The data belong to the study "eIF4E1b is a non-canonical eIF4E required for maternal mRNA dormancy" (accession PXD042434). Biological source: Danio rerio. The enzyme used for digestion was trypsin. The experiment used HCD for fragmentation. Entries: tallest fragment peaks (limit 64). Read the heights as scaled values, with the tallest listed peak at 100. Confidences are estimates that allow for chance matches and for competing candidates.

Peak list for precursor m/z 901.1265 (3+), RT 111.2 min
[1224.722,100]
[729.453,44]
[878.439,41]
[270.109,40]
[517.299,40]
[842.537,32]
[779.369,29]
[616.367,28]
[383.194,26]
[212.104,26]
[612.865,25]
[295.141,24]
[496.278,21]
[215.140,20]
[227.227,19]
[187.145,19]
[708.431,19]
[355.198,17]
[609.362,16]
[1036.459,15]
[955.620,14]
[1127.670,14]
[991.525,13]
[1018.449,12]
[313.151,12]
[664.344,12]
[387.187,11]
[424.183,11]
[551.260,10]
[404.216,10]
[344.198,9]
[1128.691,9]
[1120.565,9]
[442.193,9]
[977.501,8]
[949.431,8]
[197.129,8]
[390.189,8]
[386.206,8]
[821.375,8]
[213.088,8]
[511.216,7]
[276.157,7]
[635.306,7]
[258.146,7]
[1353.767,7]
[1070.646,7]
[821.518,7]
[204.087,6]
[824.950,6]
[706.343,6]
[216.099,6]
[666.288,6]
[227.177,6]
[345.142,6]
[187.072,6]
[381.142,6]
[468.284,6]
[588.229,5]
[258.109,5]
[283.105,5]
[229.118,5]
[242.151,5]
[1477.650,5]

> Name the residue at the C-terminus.
Lysine [K].

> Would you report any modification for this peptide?
No, none to report.

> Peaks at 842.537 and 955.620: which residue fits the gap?
Subtraction gives 113.083, which matches the residue mass of leucine or isoleucine (L/I) (113.084).

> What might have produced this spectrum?
1. ITFSGEADQSPNTEPGDIILVLQEK: secure, 99%

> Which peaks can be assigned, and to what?
276.157: y2; 404.216: y3; 517.299: y4; 616.367: y5; 729.453: y6; 842.537: y7; 955.620: y8; 1070.646: y9; 1127.670: y10; 1224.722: y11; 612.865: y11^2; 1353.767: y12; 215.140: b2; 635.306: b6; 706.343: b7; 821.375: b8; 949.431: b9; 1036.459: b10; 1477.650: b14; 258.146: y2-H2O; 386.206: y3-H2O; 387.187: y3-NH3; 824.950: y15-NH3^2; 197.129: b2-H2O; 344.198: b3-H2O; 1018.449: b10-H2O; 187.145: a2; 187.072: internal-GE; 212.104: internal-PN; 216.099: internal-QS; 227.177: internal-II; 229.118: internal-DI; 242.151: internal-LQ; 258.109: internal-QE; 270.109: internal-PGD; 295.141: internal-QSP-H2O; 313.151: internal-QSP; 345.142: internal-NTE; 383.194: internal-PGDI; 442.193: internal-PNTE; 496.278: internal-PGDII; 609.362: internal-PGDIIL

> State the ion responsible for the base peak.
m/z 1224.722 represents y11, namely the last 11 residues (PGDIILVLQEK), charge 1+.